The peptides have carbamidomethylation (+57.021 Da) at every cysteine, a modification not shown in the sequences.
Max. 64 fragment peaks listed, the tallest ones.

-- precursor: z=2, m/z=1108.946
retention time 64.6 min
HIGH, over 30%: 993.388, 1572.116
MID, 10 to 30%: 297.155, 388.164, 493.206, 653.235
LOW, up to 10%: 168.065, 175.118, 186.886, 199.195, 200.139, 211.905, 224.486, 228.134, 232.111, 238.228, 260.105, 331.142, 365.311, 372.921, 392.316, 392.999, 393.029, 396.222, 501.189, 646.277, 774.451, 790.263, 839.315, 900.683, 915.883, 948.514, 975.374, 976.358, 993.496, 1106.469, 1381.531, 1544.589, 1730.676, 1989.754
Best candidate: NLCVADYDCLPGWCCEGK
How sure: high, 99%
Could also be: none
Mods: only the fixed ones; Molecular formula: C92H137N25O31S4; Calculated mass: 2215.8795 Da; Explained intensity: 64%; Backbone bonds with an ion: 9 of 17; Protein: Secretory peptide (G4VEZ6); Protein's organism: Schistosoma mansoni; Precursor neutral mass: 2215.877 Da
Interpreted peaks: 493.206 y4, 653.235 y5, 839.315 y6, 993.388 y8, 1106.469 y9, 1381.531 y11, 1544.589 y12, 1989.754 y16, 228.134 b2, 388.164 b3, 975.374 y8-H2O, 976.358 y8-NH3, 200.139 a2, 232.111 internal-CV-CO, 260.105 internal-CV, 331.142 internal-CVA, 501.189 internal-PGWC, 790.263 internal-PGWCCE

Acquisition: The sample originates from Schistosoma mansoni. Sample details: material: esophageal fragment of adult worm; time: adult, 45 days after mouse infection. Proteolysis: trypsin. Instrument for these spectra: Q Exactive HF.